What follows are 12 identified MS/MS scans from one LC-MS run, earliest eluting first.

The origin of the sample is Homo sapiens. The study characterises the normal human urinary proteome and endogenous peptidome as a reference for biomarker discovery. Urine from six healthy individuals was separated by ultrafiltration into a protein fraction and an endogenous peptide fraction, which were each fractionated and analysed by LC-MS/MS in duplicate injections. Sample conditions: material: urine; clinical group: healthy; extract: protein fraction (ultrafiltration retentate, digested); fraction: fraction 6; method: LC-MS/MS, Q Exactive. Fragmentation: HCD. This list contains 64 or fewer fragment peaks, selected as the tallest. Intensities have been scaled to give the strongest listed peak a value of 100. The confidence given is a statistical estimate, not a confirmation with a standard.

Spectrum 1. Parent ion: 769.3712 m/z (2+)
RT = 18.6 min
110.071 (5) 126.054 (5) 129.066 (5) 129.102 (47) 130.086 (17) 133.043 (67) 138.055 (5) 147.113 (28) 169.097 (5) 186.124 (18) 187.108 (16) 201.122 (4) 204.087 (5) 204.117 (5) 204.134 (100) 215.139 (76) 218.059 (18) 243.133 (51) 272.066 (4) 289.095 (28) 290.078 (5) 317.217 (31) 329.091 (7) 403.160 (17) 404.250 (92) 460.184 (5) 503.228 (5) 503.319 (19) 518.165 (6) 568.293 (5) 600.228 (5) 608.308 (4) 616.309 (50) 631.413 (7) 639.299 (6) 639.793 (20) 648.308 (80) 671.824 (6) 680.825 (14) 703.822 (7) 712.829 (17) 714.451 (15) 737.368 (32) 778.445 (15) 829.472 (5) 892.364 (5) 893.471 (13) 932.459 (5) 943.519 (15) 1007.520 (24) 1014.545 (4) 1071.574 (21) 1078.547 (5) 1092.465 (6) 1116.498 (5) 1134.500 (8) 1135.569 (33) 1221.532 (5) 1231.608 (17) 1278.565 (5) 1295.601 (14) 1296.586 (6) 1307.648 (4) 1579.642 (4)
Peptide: LEC[Carbamidomethyl]GANDM[Oxidation]KVSLGK (0.99)
PTMs: carbamidomethylation on C3 and oxidation on M8; Protein match: Uromodulin (UMOD, P07911); Order not fixed by the main ion series: none
Annotation: internal-GA (129.07) | y1-H2O (129.10) | y1-NH3 (130.09) | imm. C(cam) (133.04) | y1 (147.11) | y2-H2O (186.12) | y2-NH3 (187.11) | internal-SL (201.12) | y2 (204.13) | a2 (215.14) | internal-C[Carbamidomethyl]G (218.06) | b2 (243.13) | internal-C[Carbamidomethyl]GA (289.10) | internal-EC[Carbamidomethyl] (290.08) | y3 (317.22) | b3 (403.16) | y4 (404.25) | b4 (460.18) | y5 (503.32) | y11^2 (568.29) | y12-CH4SO^2 (616.31) | y6 (631.41) | y12-H2O^2 (639.30) | y12-NH3^2 (639.79) | y12^2 (648.31) | y13-CH4SO^2 (680.83) | y13-H2O^2 (703.82) | y13^2 (712.83) | y7-CH4SO (714.45) | parent-CH4SO^2 (737.37) | y7 (778.45) | y8-CH4SO (829.47) | y8 (893.47) | y9-CH4SO (943.52) | y9 (1007.52) | y11-CH4SO (1071.57) | y10 (1078.55) | b10-H2O (1116.50) | b10 (1134.50) | y11 (1135.57) | b11 (1221.53) | y12-CH4SO (1231.61) | y12-NH3 (1278.57) | y12 (1295.60)

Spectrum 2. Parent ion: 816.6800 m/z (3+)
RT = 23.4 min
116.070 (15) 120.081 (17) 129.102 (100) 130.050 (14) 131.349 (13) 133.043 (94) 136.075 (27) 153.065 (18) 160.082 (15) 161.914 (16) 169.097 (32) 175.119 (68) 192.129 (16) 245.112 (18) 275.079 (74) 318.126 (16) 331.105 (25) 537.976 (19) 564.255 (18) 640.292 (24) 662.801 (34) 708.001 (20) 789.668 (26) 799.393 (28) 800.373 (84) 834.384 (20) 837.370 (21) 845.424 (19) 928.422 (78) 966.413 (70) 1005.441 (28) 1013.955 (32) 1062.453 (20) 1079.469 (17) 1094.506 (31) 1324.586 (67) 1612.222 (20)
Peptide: GGC[Carbamidomethyl]M[Oxidation]GNGNNFVTEKEC[Carbamidomethyl]LQTC[Carbamidomethyl]R (0.90)
PTMs: carbamidomethylation on C3, oxidation on M4, carbamidomethylation on C16 and carbamidomethylation on C20; Protein match: Protein AMBP (AMBP, P02760); Order not fixed by the main ion series: G1-C3, G5-N6, G7-V11, T12-E13, C16-L17, Q18-C20
Annotation: imm. F (120.08) | imm. C(cam) (133.04) | y1 (175.12) | b3 (275.08) | y2-NH3 (318.13) | y4 (564.26) | y10^2 (662.80) | y13-NH3^2 (834.38) | y6 (837.37) | y15^2 (928.42) | y7 (966.41) | y17-NH3^2 (1005.44) | y17^2 (1013.96) | y8 (1094.51) | y10 (1324.59)

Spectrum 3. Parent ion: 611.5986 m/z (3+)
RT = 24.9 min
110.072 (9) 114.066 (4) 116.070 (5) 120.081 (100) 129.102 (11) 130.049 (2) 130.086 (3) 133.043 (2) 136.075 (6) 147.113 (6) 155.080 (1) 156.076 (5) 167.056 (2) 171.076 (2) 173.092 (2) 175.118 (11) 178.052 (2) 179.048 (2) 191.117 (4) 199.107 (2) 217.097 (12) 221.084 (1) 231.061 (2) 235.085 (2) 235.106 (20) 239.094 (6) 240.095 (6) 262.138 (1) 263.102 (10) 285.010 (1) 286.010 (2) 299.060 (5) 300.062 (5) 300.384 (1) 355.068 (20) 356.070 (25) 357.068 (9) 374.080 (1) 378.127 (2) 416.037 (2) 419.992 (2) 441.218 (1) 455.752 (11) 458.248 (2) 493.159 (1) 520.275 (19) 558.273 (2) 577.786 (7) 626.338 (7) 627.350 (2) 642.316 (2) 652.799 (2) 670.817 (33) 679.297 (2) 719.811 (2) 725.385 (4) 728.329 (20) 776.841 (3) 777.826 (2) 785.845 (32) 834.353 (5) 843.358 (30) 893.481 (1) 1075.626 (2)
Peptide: FDDDGEDEGARPAPWR (0.99)
PTMs: none; Protein match: Synaptosomal-associated protein 29 (SNAP29, O95721); Order not fixed by the main ion series: G9-R11, P12-A13, P14-W15
Annotation: imm. F (120.08) | y1 (175.12) | internal-DD (231.06) | a2 (235.11) | b2 (263.10) | b3 (378.13) | y3-NH3 (441.22) | y8^2 (455.75) | y3 (458.25) | b4 (493.16) | y9^2 (520.28) | y10^2 (577.79) | y5 (626.34) | y11^2 (642.32) | y12^2 (670.82) | y13-NH3^2 (719.81) | y13^2 (728.33) | y14-H2O^2 (776.84) | y14^2 (785.85) | y15-H2O^2 (834.35) | y15^2 (843.36) | y8-NH3 (893.48)

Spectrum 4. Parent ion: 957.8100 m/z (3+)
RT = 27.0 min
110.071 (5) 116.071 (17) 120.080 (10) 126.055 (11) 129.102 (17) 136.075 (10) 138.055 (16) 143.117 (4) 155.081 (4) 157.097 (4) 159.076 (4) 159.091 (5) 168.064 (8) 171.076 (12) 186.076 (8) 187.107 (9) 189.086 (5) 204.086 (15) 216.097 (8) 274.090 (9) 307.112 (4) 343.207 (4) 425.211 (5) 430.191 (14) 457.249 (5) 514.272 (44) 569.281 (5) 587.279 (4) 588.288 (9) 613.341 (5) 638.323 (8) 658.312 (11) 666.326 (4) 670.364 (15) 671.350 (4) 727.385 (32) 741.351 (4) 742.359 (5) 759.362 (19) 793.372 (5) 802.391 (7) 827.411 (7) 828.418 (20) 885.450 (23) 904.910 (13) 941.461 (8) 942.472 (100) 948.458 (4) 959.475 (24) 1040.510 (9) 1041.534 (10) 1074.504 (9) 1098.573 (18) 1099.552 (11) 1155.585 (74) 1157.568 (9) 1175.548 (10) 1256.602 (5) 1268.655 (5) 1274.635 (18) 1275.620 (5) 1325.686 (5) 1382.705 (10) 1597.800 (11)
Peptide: KSNEQATSLN[Deamidated]TVGGTGGIGGVGGTGGVGNRAP (0.99)
PTMs: deamidation on N10; Protein match: Multimerin-1 (MMRN1, Q13201); Order not fixed by the main ion series: K1-Q5, S8-L9, G14-T15
Annotation: y1 (116.07) | internal-VG-CO (129.10) | internal-VG (157.10) | internal-GT (159.08) | internal-TS-H2O (171.08) | y2 (187.11) | internal-TS (189.09) | internal-GGT (216.10) | y3 (343.21) | internal-EQAT (430.19) | y4 (457.25) | y5 (514.27) | y14-H2O^2 (569.28) | b5 (587.28) | b11^2 (588.29) | y6 (613.34) | b6 (658.31) | b13^2 (666.33) | y7 (670.36) | y8 (727.39) | b7-H2O (741.35) | b7 (759.36) | b17-H2O^2 (793.37) | b17^2 (802.39) | y9 (828.42) | y10 (885.45) | b9-H2O (941.46) | y11 (942.47) | y23-NH3^2 (948.46) | b9 (959.48) | y12 (1041.53) | b10 (1074.50) | y13 (1098.57) | y14 (1155.59) | b11 (1175.55) | b12-H2O (1256.60) | y15 (1268.66) | b12 (1274.64) | y16 (1325.69) | y17 (1382.71) | y20 (1597.80)

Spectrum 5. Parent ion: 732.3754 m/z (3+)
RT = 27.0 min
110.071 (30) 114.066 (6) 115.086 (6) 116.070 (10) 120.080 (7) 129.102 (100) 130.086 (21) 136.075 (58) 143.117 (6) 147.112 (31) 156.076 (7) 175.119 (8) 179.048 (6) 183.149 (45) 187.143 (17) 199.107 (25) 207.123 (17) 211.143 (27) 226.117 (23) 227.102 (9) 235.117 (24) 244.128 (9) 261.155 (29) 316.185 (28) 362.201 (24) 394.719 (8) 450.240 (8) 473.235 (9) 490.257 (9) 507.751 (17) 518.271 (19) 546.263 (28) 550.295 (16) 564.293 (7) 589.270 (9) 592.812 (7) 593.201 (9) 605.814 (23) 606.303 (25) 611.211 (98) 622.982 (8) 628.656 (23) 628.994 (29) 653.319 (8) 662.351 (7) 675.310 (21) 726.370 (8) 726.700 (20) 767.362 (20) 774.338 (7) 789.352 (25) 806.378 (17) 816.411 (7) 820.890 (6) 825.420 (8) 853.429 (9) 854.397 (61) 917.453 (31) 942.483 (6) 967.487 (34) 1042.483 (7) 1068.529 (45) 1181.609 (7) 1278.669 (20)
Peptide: [Gln->pyro-Glu]-QSLPHENKPLTLSNYQTNK (0.99)
PTMs: cyclisation to pyroglutamate on the N-terminus; Protein match: Cystatin-B (CSTB, P04080); Order not fixed by the main ion series: Q1-L3, P4-H5
Annotation: imm. H (110.07) | y1-H2O (129.10) | y1-NH3 (130.09) | imm. Y (136.08) | y1 (147.11) | internal-LP-CO (183.15) | internal-PH-CO (207.12) | internal-LP (211.14) | internal-PH (235.12) | y2-NH3 (244.13) | y2 (261.16) | y3 (362.20) | y4-NH3 (473.24) | y4 (490.26) | b9^2 (507.75) | a5 (518.27) | b5 (546.26) | b10^2 (564.29) | b11-H2O^2 (605.81) | b11-NH3^2 (606.30) | y16^3 (628.66) | y16^3 M+1 (628.99) | y5 (653.32) | b12-H2O^2 (662.35) | b6 (675.31) | parent-H2O^3 (726.37) | parent-NH3^3 (726.70) | y6 (767.36) | b7 (789.35) | y14-H2O^2 (816.41) | y14^2 (825.42) | b15^2 (853.43) | y7 (854.40) | b8 (917.45) | y16^2 (942.48) | y8 (967.49) | y9 (1068.53) | y10 (1181.61) | y11 (1278.67)

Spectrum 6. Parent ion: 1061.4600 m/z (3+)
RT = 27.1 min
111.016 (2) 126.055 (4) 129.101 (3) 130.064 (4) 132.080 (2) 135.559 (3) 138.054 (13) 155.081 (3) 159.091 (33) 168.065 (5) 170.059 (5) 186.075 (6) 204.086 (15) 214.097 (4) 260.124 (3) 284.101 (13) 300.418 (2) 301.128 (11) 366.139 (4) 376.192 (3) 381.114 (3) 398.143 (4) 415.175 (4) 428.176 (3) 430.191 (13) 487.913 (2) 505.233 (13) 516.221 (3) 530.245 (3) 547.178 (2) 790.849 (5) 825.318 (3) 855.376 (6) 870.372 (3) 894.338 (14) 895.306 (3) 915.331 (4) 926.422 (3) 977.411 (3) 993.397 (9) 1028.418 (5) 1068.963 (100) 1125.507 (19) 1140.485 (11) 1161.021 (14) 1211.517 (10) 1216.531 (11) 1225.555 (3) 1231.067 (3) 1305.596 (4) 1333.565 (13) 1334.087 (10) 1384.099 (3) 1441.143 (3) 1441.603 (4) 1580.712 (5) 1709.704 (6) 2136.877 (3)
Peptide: WNNTGC[Carbamidomethyl]QALPSQDEGPSKAFVNC[Carbamidomethyl]DENSR selected as M+1 (0.90)
PTMs: carbamidomethylation on C6 and carbamidomethylation on C23; Protein match: Polymeric immunoglobulin receptor (PIGR, P01833); Order not fixed by the main ion series: W1-N2, G5-Q7, P10-D13, G15-K18, N22-D24, N26-R28
Annotation: internal-GP (155.08) | imm. W (159.09) | b2-NH3 (284.10) | b2 (301.13) | y3 (376.19) | b3-NH3 (398.14) | b3 (415.18) | internal-PSQD (428.18) | y4 (505.23) | b4 (516.22) | y14^2 (790.85) | y15^2 (855.38) | y7 (894.34) | b8-NH3 (915.33) | b18-NH3^2 (977.41) | y8 (993.40) | b9-NH3 (1028.42) | y19^2 (1068.96) | y20^2 (1125.51) | y9 (1140.49) | y21^2 (1161.02) | y10 (1211.52) | y22-NH3^2 (1216.53) | y24^2 (1333.57) | y25^2 (1384.10) | y26^2 (1441.14) | y14 (1580.71)

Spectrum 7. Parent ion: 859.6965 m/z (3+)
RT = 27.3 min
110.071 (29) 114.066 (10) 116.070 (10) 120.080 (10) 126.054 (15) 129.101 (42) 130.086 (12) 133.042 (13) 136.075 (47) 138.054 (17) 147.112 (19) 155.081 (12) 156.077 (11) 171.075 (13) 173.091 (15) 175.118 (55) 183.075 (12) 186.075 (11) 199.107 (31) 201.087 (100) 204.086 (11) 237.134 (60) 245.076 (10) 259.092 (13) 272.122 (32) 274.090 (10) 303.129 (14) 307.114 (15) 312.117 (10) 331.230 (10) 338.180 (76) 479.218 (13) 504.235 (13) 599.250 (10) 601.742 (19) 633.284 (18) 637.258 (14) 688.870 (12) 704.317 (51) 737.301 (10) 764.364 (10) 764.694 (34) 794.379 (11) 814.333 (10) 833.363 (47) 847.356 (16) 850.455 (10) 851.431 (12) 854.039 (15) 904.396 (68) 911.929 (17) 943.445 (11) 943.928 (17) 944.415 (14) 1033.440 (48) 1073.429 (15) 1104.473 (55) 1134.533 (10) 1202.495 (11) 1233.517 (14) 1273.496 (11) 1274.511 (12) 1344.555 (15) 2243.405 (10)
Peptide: EERVGEEDEEAAEAEAEAEEAER (0.99)
PTMs: none; Protein match: Neurosecretory protein VGF (VGF, O15240); Order not fixed by the main ion series: R3-E9, E20-E22
Annotation: y1 (175.12) | b2 (259.09) | internal-EAA (272.12) | y4 (504.24) | b10^2 (601.74) | y5 (633.28) | b11^2 (637.26) | y6 (704.32) | b13^2 (737.30) | y7 (833.36) | y8 (904.40) | y9 (1033.44) | b9 (1073.43) | y10 (1104.47) | b10 (1202.50) | y11 (1233.52) | b11 (1273.50) | b11 M+1 (1274.51) | b12 (1344.56)

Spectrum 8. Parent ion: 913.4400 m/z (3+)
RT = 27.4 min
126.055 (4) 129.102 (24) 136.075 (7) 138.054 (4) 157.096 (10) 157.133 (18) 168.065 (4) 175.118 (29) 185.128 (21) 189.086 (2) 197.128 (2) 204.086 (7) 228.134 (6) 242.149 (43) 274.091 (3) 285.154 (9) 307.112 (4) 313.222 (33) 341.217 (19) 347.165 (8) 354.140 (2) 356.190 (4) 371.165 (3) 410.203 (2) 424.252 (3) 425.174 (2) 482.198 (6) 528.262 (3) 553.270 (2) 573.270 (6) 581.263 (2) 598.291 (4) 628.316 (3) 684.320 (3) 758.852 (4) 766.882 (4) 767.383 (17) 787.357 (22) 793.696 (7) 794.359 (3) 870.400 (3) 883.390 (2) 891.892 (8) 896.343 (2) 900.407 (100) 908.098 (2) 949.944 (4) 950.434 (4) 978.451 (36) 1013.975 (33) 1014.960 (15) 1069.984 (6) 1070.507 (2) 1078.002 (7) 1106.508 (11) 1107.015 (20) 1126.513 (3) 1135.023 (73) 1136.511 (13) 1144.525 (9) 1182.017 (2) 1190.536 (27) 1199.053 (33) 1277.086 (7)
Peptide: ALGVQGGQAGVPEGPGFC[Carbamidomethyl]PQRTPEGDR selected as M+1 (0.90)
PTMs: carbamidomethylation on C18; Protein match: Collagen alpha-3(V) chain (COL5A3, P25940); Order not fixed by the main ion series: A1-L2, P12-E13, P15-C18, P19-T22, P23-E24, G25-D26
Annotation: internal-GV-CO (129.10) | internal-GV (157.10) | a2 (157.13) | y1 (175.12) | b2 (185.13) | internal-VP (197.13) | internal-VQ (228.13) | b3 (242.15) | internal-GVQ (285.15) | a4 (313.22) | b4 (341.22) | y3 (347.17) | internal-QAGV (356.19) | internal-QGGQ (371.17) | y9^2 (528.26) | y5 (573.27) | y13^2 (758.85) | y14^2 (787.36) | y16-NH3^2 (891.89) | y16^2 (900.41) | y17^2 (949.94) | y18^2 (978.45) | y19^2 (1013.98) | y20^2 (1078.00) | y21^2 (1106.51) | y21^2 M+1 (1107.02) | y22-NH3^2 (1126.51) | y22^2 (1135.02) | y23-NH3^2 (1190.54) | y23^2 (1199.05) | y25^2 (1277.09)

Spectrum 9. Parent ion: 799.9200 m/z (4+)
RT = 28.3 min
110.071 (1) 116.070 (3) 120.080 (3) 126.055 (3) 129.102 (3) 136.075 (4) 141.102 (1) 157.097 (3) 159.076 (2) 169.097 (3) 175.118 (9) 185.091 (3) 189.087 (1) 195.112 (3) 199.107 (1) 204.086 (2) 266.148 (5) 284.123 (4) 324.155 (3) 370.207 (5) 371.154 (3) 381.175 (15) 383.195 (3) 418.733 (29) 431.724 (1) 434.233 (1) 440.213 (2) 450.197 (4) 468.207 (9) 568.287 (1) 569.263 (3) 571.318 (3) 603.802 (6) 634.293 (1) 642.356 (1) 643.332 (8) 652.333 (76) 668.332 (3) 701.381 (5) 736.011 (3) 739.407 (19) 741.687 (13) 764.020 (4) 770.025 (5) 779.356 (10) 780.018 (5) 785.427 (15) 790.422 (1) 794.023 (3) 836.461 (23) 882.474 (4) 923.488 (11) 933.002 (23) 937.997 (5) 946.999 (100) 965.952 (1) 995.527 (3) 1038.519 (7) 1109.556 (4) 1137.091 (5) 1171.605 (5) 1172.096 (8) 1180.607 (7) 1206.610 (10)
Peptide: EAPRDVPPLQAARPAPPEPPADSPPAGPLER selected as M+1 (0.90)
PTMs: none; Protein match: Putative transmembrane protein INAFM2 (INAFM2, P0DMQ5); Order not fixed by the main ion series: E1-D5, L9-R13, P14-A15, G27-E30
Annotation: internal-AP-CO (141.10) | internal-SP-CO (157.10) | internal-AP (169.10) | y1 (175.12) | internal-SP (185.09) | internal-PP (195.11) | internal-PAP (266.15) | internal-PAD (284.12) | internal-PPE (324.16) | y7^2 (370.21) | internal-PADS (371.15) | internal-PPAD (381.18) | b7^2 (383.20) | y8^2 (418.73) | b8^2 (431.72) | internal-PPADS (468.21) | b5 (569.26) | y5 (571.32) | y12^2 (603.80) | y6 (642.36) | y13-H2O^2 (643.33) | y13^2 (652.33) | b6 (668.33) | b13^2 (701.38) | y7 (739.41) | b15^2 (785.43) | y8 (836.46) | b17^2 (882.47) | y9 (923.49) | b18-H2O^2 (938.00) | b18^2 (947.00) | b19^2 (995.53) | y10 (1038.52) | y11 (1109.56) | b22^2 (1137.09) | b23-H2O^2 (1171.61) | b23-NH3^2 (1172.10) | b23^2 (1180.61) | y12 (1206.61)

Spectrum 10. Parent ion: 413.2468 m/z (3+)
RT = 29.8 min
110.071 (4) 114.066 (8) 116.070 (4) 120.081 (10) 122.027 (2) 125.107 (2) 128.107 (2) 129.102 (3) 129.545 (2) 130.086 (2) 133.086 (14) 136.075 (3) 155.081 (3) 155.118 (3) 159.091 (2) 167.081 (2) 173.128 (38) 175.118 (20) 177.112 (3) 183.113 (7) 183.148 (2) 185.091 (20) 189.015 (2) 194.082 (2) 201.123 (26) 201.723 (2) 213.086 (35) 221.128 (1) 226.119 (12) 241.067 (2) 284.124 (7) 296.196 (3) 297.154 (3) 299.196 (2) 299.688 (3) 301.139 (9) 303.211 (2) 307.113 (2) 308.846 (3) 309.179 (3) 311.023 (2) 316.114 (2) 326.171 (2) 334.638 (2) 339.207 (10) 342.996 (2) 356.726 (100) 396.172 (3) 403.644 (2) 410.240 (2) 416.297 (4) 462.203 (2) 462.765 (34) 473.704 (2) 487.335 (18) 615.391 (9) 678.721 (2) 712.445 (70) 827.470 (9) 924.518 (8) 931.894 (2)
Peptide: LSLPDPQALKR (0.99)
PTMs: none; Protein match: Progranulin (GRN, P28799); Order not fixed by the main ion series: L1-S2
Annotation: a2 (173.13) | y1 (175.12) | b2-H2O (183.11) | internal-PD-CO (185.09) | b2 (201.12) | internal-PD (213.09) | internal-PQ (226.12) | b3-H2O (296.20) | internal-PQA (297.15) | y5-NH3^2 (299.69) | y2 (303.21) | y8^3 (308.85) | internal-LPD (326.17) | y6^2 (356.73) | internal-PQAL (410.24) | y3 (416.30) | y8^2 (462.77) | y4 (487.34) | y5 (615.39) | y6 (712.45) | y7 (827.47) | y8 (924.52)

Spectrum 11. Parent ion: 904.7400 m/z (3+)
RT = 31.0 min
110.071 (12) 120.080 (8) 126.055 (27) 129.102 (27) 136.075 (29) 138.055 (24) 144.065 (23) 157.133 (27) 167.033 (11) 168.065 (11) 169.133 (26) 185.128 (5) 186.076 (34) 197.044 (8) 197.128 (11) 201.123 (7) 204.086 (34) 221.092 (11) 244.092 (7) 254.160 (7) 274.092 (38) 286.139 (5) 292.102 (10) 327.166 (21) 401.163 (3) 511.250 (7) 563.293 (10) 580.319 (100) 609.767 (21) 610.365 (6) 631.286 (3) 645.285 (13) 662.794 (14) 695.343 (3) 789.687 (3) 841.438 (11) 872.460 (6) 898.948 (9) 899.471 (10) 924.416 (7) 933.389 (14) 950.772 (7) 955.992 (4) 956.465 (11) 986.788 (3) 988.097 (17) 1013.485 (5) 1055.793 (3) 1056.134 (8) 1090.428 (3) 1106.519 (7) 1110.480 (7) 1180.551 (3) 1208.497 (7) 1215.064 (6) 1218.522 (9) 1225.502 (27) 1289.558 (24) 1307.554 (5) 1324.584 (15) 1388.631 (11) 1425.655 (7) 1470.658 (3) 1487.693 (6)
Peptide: KPSAGDDFDLGDAVVDGENDDPRPPN (0.90)
PTMs: none; Protein match: CD99 antigen (CD99, P14209); Order not fixed by the main ion series: K1-D9, L10-D12, G17-E18, N19-D20, P22-R23, P24-N26
Annotation: imm. F (120.08) | internal-AGD (244.09) | internal-DLG (286.14) | y3 (327.17) | internal-DLGD (401.16) | y5-NH3 (563.29) | y5 (580.32) | b12^2 (609.77) | b13^2 (645.29) | y12^2 (662.79) | y6 (695.34) | y8 (924.42) | b9 (933.39) | y10 (1110.48) | y11-NH3 (1208.50) | b12 (1218.52) | y11 (1225.50) | b13 (1289.56) | y12-NH3 (1307.55) | y12 (1324.58) | b14 (1388.63) | b15-NH3 (1470.66) | b15 (1487.69)

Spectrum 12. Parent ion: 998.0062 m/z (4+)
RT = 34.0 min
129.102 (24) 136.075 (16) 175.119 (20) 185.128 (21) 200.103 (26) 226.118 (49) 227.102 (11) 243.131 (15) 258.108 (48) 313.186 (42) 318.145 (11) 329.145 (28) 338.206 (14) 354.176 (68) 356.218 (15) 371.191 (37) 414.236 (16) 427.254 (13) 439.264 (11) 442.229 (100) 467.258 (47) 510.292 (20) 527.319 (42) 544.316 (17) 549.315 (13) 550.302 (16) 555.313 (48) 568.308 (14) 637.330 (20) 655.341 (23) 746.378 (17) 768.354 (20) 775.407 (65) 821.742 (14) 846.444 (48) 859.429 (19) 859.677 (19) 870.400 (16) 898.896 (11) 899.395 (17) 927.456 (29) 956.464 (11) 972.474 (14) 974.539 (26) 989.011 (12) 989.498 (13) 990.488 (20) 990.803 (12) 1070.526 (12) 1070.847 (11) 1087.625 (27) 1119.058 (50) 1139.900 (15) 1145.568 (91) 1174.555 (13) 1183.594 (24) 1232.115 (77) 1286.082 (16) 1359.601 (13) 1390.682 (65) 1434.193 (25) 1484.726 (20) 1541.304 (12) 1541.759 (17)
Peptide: LAQELPQQLTSPGYPEPYGKGQESSTDIKAPEGFAVR (0.99)
PTMs: none; Protein match: Complement C1r subcomponent-like protein (C1RL, Q9NZP8); Order not fixed by the main ion series: L1-A2, P6-L9, P12-Y14, G19-D27, P31-E32, G33-V36
Annotation: imm. Y (136.08) | y1 (175.12) | b2 (185.13) | internal-AQ (200.10) | internal-PQ (226.12) | internal-PE (227.10) | internal-EL (243.13) | internal-QE (258.11) | b3 (313.19) | internal-PGY (318.15) | internal-AQE (329.15) | internal-PQQ (354.18) | internal-QEL (371.19) | a4 (414.24) | b4 (442.23) | internal-LPQQ (467.26) | a5 (527.32) | y10^2 (544.32) | y5 (549.32) | b5 (555.31) | internal-PQQLT (568.31) | internal-PQQLTS (655.34) | y21^3 (746.38) | y7 (775.41) | y23^3 (821.74) | y8 (846.44) | y16-NH3^2 (859.43) | y26^3 (927.46) | y27^3 (956.46) | y9 (974.54) | y19^2 (989.01) | y20^2 (1070.53) | y10 (1087.63) | y21^2 (1119.06) | y32^3 (1145.57) | y22^2 (1183.59) | y23^2 (1232.12) | y26^2 (1390.68) | y27^2 (1434.19) | y28^2 (1484.73)